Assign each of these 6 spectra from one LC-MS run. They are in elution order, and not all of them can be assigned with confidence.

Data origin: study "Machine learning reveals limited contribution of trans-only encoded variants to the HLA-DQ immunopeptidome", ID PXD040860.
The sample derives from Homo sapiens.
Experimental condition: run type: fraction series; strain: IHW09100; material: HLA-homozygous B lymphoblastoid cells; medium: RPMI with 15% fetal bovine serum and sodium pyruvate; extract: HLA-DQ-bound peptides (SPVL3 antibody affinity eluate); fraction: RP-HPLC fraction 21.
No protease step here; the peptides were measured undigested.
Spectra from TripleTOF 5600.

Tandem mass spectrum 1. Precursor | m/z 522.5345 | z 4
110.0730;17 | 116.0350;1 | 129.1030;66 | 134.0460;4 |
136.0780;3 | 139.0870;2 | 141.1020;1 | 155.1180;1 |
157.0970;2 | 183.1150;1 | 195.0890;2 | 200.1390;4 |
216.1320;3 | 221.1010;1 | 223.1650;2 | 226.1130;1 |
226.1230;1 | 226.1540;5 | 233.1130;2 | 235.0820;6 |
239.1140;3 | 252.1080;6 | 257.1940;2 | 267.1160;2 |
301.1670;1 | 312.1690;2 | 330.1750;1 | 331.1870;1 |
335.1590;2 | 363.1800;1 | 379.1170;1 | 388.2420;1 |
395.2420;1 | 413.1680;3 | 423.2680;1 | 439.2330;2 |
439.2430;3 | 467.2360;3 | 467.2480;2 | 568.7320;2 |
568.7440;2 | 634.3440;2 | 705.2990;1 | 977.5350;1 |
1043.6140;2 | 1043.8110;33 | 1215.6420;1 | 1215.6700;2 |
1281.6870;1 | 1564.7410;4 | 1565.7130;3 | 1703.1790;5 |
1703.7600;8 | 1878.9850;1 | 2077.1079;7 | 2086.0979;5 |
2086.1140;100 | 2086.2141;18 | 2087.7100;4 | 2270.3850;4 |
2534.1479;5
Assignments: 134.0460 y1, 330.1750 y5 2+, 226.1540 b2, 439.2330 b12 3+, 977.5350 b17 2+, 116.0350 y1-H2O, 110.0730 imm(H)
Call: KPLATFSFANHTIQIRQD
Conf.: 0.60
Runners-up: something else - 0.40

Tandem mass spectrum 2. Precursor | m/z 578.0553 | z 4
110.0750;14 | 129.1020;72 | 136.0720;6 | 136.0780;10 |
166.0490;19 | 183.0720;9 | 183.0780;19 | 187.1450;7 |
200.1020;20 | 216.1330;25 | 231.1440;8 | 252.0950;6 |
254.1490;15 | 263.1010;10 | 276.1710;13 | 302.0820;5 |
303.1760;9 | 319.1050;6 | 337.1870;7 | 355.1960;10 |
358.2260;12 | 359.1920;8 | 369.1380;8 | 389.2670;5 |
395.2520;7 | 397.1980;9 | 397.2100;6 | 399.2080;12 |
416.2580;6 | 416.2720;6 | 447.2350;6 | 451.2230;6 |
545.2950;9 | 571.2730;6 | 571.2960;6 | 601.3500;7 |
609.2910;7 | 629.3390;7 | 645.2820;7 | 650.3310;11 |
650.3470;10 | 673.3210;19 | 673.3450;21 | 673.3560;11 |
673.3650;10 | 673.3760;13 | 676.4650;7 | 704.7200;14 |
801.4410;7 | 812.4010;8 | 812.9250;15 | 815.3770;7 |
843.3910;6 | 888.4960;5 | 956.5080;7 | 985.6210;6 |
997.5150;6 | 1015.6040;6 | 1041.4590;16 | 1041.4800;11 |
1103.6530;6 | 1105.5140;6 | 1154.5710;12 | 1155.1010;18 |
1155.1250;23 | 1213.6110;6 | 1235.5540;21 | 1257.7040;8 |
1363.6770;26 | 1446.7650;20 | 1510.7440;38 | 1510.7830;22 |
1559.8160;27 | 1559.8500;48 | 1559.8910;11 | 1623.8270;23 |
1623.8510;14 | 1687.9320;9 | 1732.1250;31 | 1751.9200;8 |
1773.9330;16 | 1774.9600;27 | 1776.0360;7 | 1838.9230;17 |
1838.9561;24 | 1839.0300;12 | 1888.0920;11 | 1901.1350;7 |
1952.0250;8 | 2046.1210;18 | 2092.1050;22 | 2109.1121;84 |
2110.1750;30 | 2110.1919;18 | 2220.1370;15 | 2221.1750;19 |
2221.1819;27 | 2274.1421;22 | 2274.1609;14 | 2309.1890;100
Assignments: 166.0490 y1, 263.1010 y2, 1235.5540 y12, 1363.6770 y13, 1510.7440 y14, 1623.8270 y15, 812.4010 y15 2+, 1751.9200 y16, 1838.9561 y17, 1952.0250 y18, 200.1020 b2, 673.3210 y7-CH4SO, 609.2910 y12-H2O 2+, 673.3450 y13-H2O 2+, 1559.8160 y15-CH4SO, 1687.9320 y16-CH4SO, 1774.9600 y17-CH4SO, 2046.1210 y20-CH4SO, 2092.1050 y20-H2O, 2220.1370 y21-H2O, 2221.1750 y21-NH3, 183.0780 b2-NH3, 1155.1010 parent 2+, 2309.1890 parent, 359.1920 internal-GTLS
Call: AQGTLSKIFKLGGRDSRSGSPM[+15.9949]
Conf.: 0.90
Theoretical neutral mass: 2308.1958 Da

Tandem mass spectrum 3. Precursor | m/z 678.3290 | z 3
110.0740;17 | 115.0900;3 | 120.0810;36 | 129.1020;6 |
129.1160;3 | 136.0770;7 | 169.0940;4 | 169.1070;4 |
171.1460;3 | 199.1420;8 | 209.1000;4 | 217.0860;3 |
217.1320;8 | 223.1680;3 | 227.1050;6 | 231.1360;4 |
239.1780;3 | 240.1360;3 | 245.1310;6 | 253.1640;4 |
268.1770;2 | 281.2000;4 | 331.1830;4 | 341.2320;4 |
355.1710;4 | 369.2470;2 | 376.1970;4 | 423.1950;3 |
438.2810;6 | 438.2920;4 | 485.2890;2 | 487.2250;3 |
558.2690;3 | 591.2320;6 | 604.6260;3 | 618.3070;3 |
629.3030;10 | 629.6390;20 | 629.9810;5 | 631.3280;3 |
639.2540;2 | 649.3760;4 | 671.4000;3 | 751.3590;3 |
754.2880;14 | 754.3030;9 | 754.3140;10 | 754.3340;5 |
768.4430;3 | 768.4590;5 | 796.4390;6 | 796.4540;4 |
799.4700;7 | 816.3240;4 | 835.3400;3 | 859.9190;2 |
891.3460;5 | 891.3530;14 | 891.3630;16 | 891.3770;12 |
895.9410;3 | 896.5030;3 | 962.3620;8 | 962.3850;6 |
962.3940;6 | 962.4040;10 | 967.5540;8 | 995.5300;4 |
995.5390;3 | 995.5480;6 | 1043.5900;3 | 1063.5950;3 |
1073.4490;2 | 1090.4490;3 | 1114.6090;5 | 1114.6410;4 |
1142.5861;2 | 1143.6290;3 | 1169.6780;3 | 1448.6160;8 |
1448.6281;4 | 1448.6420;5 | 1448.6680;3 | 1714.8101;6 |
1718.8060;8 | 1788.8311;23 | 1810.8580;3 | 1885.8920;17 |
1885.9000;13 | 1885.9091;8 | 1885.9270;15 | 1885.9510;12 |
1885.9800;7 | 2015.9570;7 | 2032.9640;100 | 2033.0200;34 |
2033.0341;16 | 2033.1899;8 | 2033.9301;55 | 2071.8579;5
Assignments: 591.2320 y5, 754.3030 y6, 891.3630 y7, 962.3940 y8, 1090.4490 y9, 1448.6160 y13, 1788.8311 y16, 1885.8920 y17, 629.3030 y17 3+, 245.1310 b2, 796.4390 b8, 1142.5861 b11, 1073.4490 y9-NH3, 639.2540 y11-NH3 2+, 631.3280 b12-H2O 2+, 217.1320 a2, 768.4430 a8, 1114.6090 a11, 2032.9640 parent, 341.2320 internal-ALR, 438.2810 internal-PALR, 487.2250 internal-PGGFQ, 558.2690 internal-PGGFQA, 110.0740 imm(H), 120.0810 imm(F), 129.1160 imm(R), 136.0770 imm(Y), 629.6390 y17 3+ iso1, 629.9810 y17 3+ iso2
Call: FPALRPGGFQAHYRDEDG
Conf.: 0.99
Theoretical neutral mass: 2031.9551 Da

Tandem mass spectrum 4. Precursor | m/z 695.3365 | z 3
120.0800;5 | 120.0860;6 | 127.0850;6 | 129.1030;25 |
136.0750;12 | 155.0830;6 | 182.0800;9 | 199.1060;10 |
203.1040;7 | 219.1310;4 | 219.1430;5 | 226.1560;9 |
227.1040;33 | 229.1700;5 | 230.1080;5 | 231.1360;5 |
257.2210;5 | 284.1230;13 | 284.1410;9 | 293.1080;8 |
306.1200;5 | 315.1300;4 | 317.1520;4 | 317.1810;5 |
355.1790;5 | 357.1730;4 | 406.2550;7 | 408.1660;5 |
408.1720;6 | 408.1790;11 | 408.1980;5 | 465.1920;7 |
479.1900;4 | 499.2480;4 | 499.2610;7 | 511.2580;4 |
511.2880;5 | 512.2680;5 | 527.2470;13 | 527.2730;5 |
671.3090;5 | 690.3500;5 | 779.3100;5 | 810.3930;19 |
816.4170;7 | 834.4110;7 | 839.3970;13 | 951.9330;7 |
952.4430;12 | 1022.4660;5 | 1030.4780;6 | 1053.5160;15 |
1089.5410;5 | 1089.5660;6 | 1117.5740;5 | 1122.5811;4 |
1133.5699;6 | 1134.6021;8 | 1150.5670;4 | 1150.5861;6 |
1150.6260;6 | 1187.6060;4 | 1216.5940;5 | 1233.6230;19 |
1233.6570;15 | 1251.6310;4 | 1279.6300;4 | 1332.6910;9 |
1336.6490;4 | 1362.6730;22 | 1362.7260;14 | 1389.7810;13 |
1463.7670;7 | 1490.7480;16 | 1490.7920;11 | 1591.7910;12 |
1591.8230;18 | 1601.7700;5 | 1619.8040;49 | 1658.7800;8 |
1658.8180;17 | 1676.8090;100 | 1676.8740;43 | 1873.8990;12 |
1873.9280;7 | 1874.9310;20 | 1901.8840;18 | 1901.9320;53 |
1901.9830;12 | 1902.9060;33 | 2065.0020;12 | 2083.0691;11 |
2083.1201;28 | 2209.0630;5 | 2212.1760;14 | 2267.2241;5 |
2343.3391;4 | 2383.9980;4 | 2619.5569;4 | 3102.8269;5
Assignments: 182.0800 y1, 408.1790 y3, 465.1920 y4, 527.2470 b5, 1134.6021 b10, 1233.6570 b11, 1362.6730 b12, 1490.7480 b13, 1619.8040 b14, 810.3930 b14 2+, 1676.8090 b15, 1902.9060 b17, 951.9330 b17 2+, 293.1080 y2-H2O, 834.4110 b8-NH3, 1117.5740 b10-NH3, 1216.5940 b11-NH3, 1601.7700 b14-H2O, 1658.8180 b15-H2O, 499.2610 a5, 1591.7910 a14, 1874.9310 a17, 284.1230 internal-GEP, 315.1300 internal-QEG, 355.1790 internal-APW, 357.1730 internal-VEQ, 136.0750 imm(Y), 952.4430 b17 2+ iso1
Call: SPRGEPRAPWVEQEGPEY
Conf.: 0.90
Theoretical neutral mass: 2082.9759 Da

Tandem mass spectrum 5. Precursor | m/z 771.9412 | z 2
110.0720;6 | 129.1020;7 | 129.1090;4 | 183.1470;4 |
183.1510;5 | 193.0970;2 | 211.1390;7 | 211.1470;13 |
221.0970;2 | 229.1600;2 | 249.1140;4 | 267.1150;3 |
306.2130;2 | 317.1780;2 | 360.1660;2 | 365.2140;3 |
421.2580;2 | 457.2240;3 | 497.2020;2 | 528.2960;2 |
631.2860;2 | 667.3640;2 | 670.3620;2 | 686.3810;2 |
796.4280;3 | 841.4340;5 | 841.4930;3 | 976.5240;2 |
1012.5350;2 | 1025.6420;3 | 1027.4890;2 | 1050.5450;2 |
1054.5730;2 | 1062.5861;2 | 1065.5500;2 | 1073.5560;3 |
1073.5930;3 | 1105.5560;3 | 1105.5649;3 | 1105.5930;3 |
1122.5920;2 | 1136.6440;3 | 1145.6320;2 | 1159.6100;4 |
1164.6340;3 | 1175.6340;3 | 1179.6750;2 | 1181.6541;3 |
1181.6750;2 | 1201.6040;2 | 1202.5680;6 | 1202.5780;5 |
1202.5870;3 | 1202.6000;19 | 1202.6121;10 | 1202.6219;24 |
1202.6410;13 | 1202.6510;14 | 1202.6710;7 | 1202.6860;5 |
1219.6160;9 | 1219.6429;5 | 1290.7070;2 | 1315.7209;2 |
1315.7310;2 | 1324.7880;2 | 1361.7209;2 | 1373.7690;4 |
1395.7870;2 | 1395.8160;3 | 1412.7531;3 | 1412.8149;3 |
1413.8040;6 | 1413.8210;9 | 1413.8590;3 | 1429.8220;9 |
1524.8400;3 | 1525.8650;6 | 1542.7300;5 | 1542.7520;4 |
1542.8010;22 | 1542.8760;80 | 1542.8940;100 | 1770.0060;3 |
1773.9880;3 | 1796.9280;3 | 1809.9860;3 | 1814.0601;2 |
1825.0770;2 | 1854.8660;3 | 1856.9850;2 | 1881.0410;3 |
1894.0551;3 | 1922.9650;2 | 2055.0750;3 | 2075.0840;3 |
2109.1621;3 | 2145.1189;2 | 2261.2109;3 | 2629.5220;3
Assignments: 249.1140 y2, 1065.5500 y8, 1122.5920 y9, 1219.6429 y10, 1429.8220 y12, 211.1470 b2, 1181.6750 b10, 1395.8160 b12, 1105.5649 y9-NH3, 1201.6040 y10-H2O, 1202.6121 y10-NH3, 1315.7209 y11-NH3, 1412.7531 y12-NH3, 306.2130 b3-H2O, 1164.6340 b10-NH3, 183.1510 a2, 1542.8760 parent
Call: LPLPGYRVREITE
Conf.: 0.90
Theoretical neutral mass: 1541.8566 Da

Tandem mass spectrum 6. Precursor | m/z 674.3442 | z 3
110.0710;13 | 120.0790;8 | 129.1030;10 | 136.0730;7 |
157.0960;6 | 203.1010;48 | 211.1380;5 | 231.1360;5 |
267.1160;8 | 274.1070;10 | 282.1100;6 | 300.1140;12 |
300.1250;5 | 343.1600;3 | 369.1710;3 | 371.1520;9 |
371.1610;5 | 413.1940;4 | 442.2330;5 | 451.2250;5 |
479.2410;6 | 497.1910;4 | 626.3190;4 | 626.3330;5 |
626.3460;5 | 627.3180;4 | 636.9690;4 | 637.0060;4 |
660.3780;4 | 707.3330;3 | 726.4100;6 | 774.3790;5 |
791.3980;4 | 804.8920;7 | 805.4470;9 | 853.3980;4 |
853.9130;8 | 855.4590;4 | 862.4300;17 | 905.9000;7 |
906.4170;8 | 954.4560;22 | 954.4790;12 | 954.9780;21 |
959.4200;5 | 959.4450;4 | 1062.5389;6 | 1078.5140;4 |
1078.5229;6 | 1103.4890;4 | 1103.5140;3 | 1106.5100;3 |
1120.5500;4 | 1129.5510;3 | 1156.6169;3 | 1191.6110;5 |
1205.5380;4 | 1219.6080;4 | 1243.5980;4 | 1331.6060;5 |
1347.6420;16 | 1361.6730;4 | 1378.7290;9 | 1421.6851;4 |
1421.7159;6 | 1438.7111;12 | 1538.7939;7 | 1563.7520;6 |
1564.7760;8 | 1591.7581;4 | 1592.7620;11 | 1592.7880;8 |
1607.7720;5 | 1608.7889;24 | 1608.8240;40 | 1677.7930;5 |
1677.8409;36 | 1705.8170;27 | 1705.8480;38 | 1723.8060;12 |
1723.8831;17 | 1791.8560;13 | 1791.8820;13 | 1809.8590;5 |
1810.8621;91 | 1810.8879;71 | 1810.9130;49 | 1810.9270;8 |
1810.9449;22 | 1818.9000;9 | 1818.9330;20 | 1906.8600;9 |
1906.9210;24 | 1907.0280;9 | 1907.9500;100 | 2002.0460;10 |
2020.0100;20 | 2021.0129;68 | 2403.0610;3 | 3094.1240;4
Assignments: 203.1010 y2, 805.4470 y7, 1062.5389 y9, 1438.7111 y12, 1608.8240 y14, 804.8920 y14 2+, 1723.8060 y15, 862.4300 y15 2+, 1810.8621 y16, 905.9000 y16 2+, 1907.9500 y17, 954.4560 y17 2+, 211.1380 b2, 413.1940 b4, 1705.8170 b15, 853.3980 b15 2+, 1818.9000 b16, 1421.6851 y12-NH3, 1591.7581 y14-NH3, 853.9130 y15-NH3 2+, 1677.8409 a15, 2021.0129 parent, 282.1100 internal-PSD-H2O, 300.1140 internal-PSD, 343.1600 internal-DAVG, 371.1520 internal-PSDA, 120.0790 imm(F), 136.0730 imm(Y), 906.4170 y16 2+ iso1
Call: LPSDAVGYRQEREGFLPS
Conf.: 0.99
Theoretical neutral mass: 2020.0014 Da